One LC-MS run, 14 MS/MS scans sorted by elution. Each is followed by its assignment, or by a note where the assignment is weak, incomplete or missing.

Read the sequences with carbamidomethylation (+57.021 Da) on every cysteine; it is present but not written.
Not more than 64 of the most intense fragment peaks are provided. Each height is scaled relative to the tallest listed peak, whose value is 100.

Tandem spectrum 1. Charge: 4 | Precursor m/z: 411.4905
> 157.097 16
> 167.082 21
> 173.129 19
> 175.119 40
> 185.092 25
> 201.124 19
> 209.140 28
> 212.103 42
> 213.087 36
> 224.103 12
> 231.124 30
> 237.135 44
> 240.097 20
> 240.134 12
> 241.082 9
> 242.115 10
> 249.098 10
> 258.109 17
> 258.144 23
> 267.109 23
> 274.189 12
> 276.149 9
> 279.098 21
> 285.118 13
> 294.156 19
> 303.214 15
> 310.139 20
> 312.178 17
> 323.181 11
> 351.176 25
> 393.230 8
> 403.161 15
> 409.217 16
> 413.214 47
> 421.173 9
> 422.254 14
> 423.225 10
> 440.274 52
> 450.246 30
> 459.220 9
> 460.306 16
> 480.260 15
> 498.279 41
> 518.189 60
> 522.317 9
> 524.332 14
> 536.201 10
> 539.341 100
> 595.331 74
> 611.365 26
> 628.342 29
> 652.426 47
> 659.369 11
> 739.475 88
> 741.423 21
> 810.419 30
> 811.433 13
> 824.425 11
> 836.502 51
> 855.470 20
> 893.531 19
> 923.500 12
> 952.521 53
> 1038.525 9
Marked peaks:
258.144 → y2-H2O
323.181 → a4
351.176 → b4
413.214 → y3
422.254 → a5
450.246 → b5
628.342 → y5
741.423 → y6
855.470 → y7
952.521 → y8
Sequence: GGVHVKLPNLSKHEK
Posterior probability: 99%
Modifications: none
Order not shown by the fragments: G1-H4, K6-L7, S11-K12, H13-K15
Probably mixed in: QEYDESGPSIVHRK/4 at m/z 411.95, with b2 258.109, y2 303.214, b3 421.173, y3 440.274, b4 536.201, y4 539.341, y5 652.426, y8 893.531

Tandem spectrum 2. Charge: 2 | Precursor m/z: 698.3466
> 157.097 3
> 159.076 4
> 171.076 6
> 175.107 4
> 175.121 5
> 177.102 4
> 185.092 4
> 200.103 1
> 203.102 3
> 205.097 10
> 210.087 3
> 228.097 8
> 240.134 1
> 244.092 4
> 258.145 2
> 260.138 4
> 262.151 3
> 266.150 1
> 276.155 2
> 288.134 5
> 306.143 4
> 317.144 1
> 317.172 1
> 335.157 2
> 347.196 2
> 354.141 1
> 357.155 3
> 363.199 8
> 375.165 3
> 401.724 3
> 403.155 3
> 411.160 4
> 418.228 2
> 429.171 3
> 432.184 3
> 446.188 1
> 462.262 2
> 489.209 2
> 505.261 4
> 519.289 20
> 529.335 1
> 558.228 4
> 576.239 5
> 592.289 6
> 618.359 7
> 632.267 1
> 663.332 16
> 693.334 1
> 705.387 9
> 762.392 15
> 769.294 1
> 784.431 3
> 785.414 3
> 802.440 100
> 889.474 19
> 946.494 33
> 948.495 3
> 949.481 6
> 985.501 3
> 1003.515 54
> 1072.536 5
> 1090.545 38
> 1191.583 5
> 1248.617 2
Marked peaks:
157.097 → internal VG
159.076 → internal GT
175.121 → y1
177.102 → a2
185.092 → internal SP
205.097 → b2
240.134 → internal GVT-H2O
258.145 → internal GVT
262.151 → y2
288.134 → b3-H2O
306.143 → b3
363.199 → y3
375.165 → b4-H2O
401.724 → y8(2+)
432.184 → b5-H2O
462.262 → y4
489.209 → b6-H2O
519.289 → y5
576.239 → b7-H2O
618.359 → y6
705.387 → y7
784.431 → y8-H2O
785.414 → y8-NH3
802.440 → y8
889.474 → y9
946.494 → y10
985.501 → y11-H2O
1003.515 → y11
1072.536 → y12-H2O
1090.545 → y12
1191.583 → y13
1248.617 → y14
Sequence: FGTSGGSPSVGVTSR
Posterior probability: 99%
Modifications: none
Order not shown by the fragments: none

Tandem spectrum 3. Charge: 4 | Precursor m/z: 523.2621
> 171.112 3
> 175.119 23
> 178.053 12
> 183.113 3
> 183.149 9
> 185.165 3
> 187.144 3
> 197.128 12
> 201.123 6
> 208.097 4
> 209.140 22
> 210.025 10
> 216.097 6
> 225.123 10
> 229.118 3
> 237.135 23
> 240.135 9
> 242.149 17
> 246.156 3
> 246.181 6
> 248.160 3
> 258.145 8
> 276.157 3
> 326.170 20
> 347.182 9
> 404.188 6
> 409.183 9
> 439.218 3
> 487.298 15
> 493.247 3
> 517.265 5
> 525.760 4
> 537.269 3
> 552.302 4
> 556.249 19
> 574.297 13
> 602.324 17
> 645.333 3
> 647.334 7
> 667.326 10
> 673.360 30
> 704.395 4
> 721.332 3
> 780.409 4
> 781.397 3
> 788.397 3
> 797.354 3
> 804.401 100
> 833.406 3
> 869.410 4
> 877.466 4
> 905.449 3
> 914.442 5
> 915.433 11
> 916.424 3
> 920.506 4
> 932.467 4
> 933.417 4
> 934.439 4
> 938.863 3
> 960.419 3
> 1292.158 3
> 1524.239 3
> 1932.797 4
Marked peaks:
209.140 → a2
237.135 → b2
258.145 → y2-H2O
276.157 → y2
347.182 → b3-H2O
439.218 → y3
493.247 → b4
525.760 → b8(2+)
552.302 → y4
667.326 → y5
780.409 → y6
877.466 → y7
Sequence: HVQQYKEHYPIDLYEK
Posterior probability: 99%
Modifications: none
Order not shown by the fragments: H1-V2, Y5-H8, E15-K16

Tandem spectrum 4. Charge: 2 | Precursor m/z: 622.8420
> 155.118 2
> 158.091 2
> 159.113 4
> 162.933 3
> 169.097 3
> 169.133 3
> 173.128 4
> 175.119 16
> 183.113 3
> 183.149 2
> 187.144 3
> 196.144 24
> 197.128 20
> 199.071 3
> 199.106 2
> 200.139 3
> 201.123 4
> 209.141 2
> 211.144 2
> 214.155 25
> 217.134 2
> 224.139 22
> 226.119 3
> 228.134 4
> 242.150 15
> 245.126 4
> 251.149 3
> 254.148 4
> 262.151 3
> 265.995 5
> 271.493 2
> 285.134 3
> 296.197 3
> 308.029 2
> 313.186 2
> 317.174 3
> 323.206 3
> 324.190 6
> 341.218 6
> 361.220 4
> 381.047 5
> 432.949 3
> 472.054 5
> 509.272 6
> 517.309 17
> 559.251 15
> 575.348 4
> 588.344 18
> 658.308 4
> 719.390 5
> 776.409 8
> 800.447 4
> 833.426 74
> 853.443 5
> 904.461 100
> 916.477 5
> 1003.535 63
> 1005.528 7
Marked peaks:
158.091 → y1-NH3
175.119 → y1
214.155 → a2
224.139 → b2-H2O
228.134 → internal VAG
242.150 → b2
245.126 → y2-NH3
262.151 → y2
323.206 → b3-H2O
324.190 → b3-NH3
341.218 → b3
361.220 → y3
509.272 → b6-NH3
517.309 → y5
588.344 → y6
719.390 → y7
776.409 → y8
833.426 → y9
904.461 → y10
1003.535 → y11
Sequence: QLVAGGMAGVVSR
Posterior probability: 99%
Modifications: none
Order not shown by the fragments: Q1-L2, G9-V10

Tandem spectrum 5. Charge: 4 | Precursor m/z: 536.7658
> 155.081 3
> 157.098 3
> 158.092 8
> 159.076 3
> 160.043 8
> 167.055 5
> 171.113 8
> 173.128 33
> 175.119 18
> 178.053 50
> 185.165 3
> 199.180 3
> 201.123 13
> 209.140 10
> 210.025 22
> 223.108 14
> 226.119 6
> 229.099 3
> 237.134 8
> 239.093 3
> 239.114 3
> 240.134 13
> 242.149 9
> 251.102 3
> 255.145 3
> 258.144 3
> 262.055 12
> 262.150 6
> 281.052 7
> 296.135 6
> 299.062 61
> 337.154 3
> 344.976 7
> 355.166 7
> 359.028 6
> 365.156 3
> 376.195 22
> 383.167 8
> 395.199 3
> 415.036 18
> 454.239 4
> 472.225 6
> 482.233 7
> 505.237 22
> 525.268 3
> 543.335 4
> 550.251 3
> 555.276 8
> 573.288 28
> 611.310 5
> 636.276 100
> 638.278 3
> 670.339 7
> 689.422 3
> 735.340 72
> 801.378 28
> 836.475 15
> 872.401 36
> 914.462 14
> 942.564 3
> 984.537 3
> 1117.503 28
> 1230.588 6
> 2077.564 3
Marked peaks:
158.092 → y1-NH3
159.076 → internal GT
173.128 → a2
175.119 → y1
201.123 → b2
209.140 → internal HV-CO
229.099 → internal PM
237.134 → internal HV
239.114 → internal TH
240.134 → internal EK-H2O
258.144 → internal EK
296.135 → internal GTH
376.195 → y4
383.167 → internal SGTH
472.225 → internal KDPM
505.237 → y5
550.251 → y11-H2O(2+)
555.276 → b5-H2O
573.288 → b5
636.276 → y6
670.339 → b6
735.340 → y7
801.378 → b7
872.401 → y8
914.462 → b8
1117.503 → y11
1230.588 → y12
Sequence: SLEKDPMLLSGTHVMEGSGR
Posterior probability: 99%
Modifications: none
Order not shown by the fragments: S1-L2, E3-D5, S10-T12, G17-G19

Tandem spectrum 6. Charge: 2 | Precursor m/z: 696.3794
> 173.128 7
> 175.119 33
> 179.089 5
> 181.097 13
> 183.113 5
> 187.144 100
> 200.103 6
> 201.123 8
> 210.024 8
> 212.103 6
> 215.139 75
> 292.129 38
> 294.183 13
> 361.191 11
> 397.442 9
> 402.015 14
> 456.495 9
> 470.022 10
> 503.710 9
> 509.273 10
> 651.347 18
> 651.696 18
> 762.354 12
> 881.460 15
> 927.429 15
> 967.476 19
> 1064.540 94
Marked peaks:
187.144 → a2
200.103 → internal QA
215.139 → b2
294.183 → y2
509.273 → y4
651.347 → y6
967.476 → y9
1064.540 → y10
Sequence: TLLPSTQAASQFK
Posterior probability: 99%
Modifications: none
Order not shown by the fragments: T1-L2, S5-Q7, S10-Q11, F12-K13

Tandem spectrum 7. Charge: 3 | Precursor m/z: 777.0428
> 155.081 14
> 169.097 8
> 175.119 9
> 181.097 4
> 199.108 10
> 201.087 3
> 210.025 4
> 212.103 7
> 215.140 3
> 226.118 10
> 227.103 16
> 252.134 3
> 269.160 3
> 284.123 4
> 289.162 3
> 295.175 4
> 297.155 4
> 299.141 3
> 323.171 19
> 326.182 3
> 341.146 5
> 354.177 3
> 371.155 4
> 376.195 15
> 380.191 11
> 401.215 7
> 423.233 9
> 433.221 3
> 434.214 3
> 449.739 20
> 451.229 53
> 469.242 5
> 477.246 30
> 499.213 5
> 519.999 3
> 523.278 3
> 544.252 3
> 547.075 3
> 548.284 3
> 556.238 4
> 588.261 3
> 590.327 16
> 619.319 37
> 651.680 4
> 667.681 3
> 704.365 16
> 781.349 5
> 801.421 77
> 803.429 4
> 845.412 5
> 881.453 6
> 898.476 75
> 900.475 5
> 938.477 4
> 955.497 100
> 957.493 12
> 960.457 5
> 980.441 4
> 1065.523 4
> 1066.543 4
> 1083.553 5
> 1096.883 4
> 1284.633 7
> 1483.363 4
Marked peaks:
155.081 → internal PG
169.097 → internal AP
175.119 → y1
199.108 → internal PE-CO
201.087 → b2
212.103 → internal PN
215.140 → internal LT
226.118 → internal APG
227.103 → internal PE
252.134 → internal PGP
284.123 → internal PEG
289.162 → y2
297.155 → internal PAGA
323.171 → internal APGP
341.146 → internal PEGG
376.195 → y3
380.191 → internal QGPP
401.215 → y7(2+)
449.739 → y8(2+)
451.229 → internal PGPAGA
469.242 → y9-H2O(2+)
477.246 → y4
556.238 → internal PEGGSQ
590.327 → y5
704.365 → y6
801.421 → y7
881.453 → y8-NH3
898.476 → y8
938.477 → y9-NH3
955.497 → y9
1083.553 → y10
1284.633 → y13
Sequence: [+42.0106]-SAPGPAGAPAPEGGSQGPPNLTSNR
Posterior probability: 99%
Modifications: acetylation on the N-terminus
Order not shown by the fragments: S1-A2, P3-E12, G13-S15

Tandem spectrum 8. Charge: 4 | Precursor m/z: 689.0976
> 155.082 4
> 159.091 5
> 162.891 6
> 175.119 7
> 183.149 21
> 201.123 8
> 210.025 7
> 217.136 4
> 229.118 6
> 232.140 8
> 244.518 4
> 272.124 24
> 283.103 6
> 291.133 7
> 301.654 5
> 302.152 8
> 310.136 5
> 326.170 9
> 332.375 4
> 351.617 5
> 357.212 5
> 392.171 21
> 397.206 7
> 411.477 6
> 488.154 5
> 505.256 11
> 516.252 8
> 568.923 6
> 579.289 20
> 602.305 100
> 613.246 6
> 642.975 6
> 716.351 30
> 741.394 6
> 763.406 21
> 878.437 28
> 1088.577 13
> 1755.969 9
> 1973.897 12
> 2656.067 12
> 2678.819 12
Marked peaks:
155.082 → internal PG
175.119 → y1
201.123 → internal DI-CO
229.118 → internal DI
232.140 → y2
272.124 → b3
301.654 → y5(2+)
302.152 → internal PGF
357.212 → internal IKD
392.171 → y3
505.256 → y4
516.252 → b5
602.305 → y5
716.351 → y6
Sequence: VGDIMLIKDHINMPGFAGQNPLCGR
Posterior probability: 90%
Modifications: only the fixed ones
Order not shown by the fragments: V1-D3, I4-M5, L6-Q19

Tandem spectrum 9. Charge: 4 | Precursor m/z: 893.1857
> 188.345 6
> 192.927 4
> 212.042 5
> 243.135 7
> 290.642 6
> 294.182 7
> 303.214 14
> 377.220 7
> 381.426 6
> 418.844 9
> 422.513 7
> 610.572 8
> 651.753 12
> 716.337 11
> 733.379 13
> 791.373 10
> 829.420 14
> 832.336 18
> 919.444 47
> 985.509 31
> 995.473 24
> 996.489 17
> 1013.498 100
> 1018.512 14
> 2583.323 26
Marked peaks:
243.135 → internal IE
294.182 → internal PPV
303.214 → y2
716.337 → b6
733.379 → y6
829.420 → b7
919.444 → y8
985.509 → a9
996.489 → b9-NH3
1013.498 → b9
1018.512 → y9
Sequence: [-17.0265]-QGLYDRLPSPPVTPGMECSGIIEAVGEDVTDRK
Posterior probability: 60%

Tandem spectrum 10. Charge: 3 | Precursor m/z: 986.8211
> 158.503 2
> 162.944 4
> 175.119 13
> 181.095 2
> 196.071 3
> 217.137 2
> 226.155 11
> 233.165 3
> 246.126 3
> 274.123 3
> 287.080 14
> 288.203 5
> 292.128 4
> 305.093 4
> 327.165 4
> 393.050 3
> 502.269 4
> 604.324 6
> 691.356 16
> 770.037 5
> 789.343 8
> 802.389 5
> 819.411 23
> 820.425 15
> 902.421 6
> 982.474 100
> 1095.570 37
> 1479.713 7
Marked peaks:
175.119 → y1
226.155 → internal PK
246.126 → internal CL-CO
274.123 → internal CL
287.080 → b3-H2O
288.203 → y2
292.128 → internal YQ
305.093 → b3
502.269 → internal PKFE
604.324 → y5
691.356 → y6
802.389 → y7-NH3
819.411 → y7
982.474 → y8
1095.570 → y9
1479.713 → b13
Sequence: GSCLFGQLPKFEDGDLVLYQSNAMLR
Posterior probability: 90%
Modifications: only the fixed ones
Order not shown by the fragments: G1-C3, L4-D13, G14-V17, N22-M24

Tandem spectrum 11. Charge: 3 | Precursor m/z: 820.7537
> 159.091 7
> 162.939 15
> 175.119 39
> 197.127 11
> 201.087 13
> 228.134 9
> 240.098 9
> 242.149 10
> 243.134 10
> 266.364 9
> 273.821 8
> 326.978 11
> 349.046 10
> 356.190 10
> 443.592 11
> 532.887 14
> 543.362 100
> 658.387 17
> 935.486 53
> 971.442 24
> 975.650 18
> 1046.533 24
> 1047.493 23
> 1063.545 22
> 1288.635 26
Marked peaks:
175.119 → y1
201.087 → internal AE
240.098 → b2
242.149 → internal IQ
243.134 → internal EL
356.190 → internal IQN
543.362 → y5
658.387 → y6
935.486 → y8
971.442 → b8
1046.533 → y9-NH3
1063.545 → y9
1288.635 → y11-NH3
Sequence: [-17.0265]-QQMTKEELIAEIQNYDGLVVR
Posterior probability: 90%
Modifications: cyclisation to pyroglutamate on the N-terminus
Order not shown by the fragments: Q1-Q2, M3-L8, I9-I12, N14-Y15, G17-V20

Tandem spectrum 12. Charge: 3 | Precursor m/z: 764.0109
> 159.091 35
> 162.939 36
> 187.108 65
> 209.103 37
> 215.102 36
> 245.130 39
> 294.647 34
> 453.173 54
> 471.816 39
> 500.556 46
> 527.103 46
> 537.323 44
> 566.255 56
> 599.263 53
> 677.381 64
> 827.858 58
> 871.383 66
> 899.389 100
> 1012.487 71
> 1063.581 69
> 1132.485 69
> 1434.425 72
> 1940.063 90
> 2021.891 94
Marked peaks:
209.103 → b2
453.173 → b4
566.255 → b5
599.263 → y4-NH3
871.383 → y7-NH3
899.389 → b8
Sequence: HAEDIFGELFNEANSFYMR
Posterior probability: 90%
Modifications: none
Order not shown by the fragments: H1-A2, E3-D4, F6-E8, L9-R19

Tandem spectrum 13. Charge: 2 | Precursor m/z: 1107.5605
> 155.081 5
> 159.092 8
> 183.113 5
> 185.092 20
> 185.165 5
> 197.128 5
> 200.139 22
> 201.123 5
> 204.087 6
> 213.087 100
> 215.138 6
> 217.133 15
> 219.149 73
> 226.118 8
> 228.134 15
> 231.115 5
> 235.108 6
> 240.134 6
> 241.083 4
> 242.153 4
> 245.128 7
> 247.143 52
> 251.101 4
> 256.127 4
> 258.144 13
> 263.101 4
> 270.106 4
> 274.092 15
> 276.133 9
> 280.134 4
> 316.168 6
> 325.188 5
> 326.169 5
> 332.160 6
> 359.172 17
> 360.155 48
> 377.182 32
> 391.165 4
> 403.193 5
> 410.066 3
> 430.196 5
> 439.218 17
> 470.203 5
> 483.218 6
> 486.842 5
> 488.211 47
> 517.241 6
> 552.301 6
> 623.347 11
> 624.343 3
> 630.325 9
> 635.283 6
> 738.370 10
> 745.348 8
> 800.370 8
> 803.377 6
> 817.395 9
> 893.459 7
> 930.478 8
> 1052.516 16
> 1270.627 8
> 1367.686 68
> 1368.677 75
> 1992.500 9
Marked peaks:
219.149 → a2
247.143 → b2
258.144 → y2-H2O
326.169 → internal IPD
360.155 → internal PDF
403.193 → internal PFAS
439.218 → y3
488.211 → internal PDFQ
517.241 → internal PFASN
552.301 → y4
623.347 → y5
630.325 → internal PFASNI
738.370 → y6
1052.516 → y9
1270.627 → y11
1367.686 → y12
Sequence: FVIPDFQPFASNIDALYEK
Posterior probability: 90%
Modifications: none
Order not shown by the fragments: F1-V2, I3-Q7, F9-A10, S11-I13, Y17-K19

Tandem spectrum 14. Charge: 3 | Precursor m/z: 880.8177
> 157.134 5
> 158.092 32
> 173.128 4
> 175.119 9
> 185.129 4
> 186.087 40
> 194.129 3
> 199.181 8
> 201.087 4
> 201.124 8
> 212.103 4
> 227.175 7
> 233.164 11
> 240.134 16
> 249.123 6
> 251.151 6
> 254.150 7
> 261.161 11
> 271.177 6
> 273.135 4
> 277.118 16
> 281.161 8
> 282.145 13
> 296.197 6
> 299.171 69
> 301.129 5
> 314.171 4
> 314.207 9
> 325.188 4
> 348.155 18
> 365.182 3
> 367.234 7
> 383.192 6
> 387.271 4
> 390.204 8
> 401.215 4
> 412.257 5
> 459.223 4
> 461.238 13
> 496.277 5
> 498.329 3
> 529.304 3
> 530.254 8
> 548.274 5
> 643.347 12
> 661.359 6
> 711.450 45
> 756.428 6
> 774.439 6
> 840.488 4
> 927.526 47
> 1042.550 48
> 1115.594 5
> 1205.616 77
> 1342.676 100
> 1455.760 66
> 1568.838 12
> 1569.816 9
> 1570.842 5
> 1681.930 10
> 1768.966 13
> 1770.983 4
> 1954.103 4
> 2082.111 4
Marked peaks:
157.134 → internal AI-CO
158.092 → a2
173.128 → internal IS-CO
175.119 → y1
185.129 → internal AI
186.087 → b2
199.181 → internal IL-CO
201.087 → internal EA
201.124 → internal IS
212.103 → internal PN
227.175 → internal IL
233.164 → internal LF-CO
249.123 → internal FE-CO
251.151 → internal IH
261.161 → internal LF
271.177 → a3
273.135 → internal HY-CO
277.118 → internal FE
281.161 → b3-H2O
282.145 → b3-NH3
296.197 → internal ISL-H2O
299.171 → b3
301.129 → internal HY
314.171 → internal EAI
314.207 → internal ISL
325.188 → internal PNL
348.155 → internal FEA
387.271 → y3
390.204 → internal LFE
412.257 → b4
461.238 → internal LFEA
711.450 → y6
840.488 → y7
927.526 → y8
1042.550 → y9
1205.616 → y10
1342.676 → y11
1455.760 → y12
1568.838 → y13
1681.930 → y14
1768.966 → y15
2082.111 → y18
Sequence: NAILFEAISLIIHYDSEPNLLVR
Posterior probability: 99%
Modifications: none
Order not shown by the fragments: N1-A2, E6-I8, P18-L20, L21-V22

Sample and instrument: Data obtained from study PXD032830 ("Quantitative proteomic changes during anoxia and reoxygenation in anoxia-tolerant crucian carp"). The study asks how the proteome of the anoxia-tolerant crucian carp responds to anoxia and reoxygenation. Brain, heart and liver from fish kept in normoxia, five days of anoxia, or five days of anoxia plus one day of reoxygenation (six fish per group) were analysed by label-free proteomics. Tissue lysis, acetone precipitation, reduction and alkylation, trypsin digestion, ZipTip C18 cleanup; nano-LC on a 50 cm PepMap C18 column with a Q Exactive, data-dependent top-10 HCD, label-free quantification. Digestion enzyme: trypsin. Spectrometer: Q Exactive.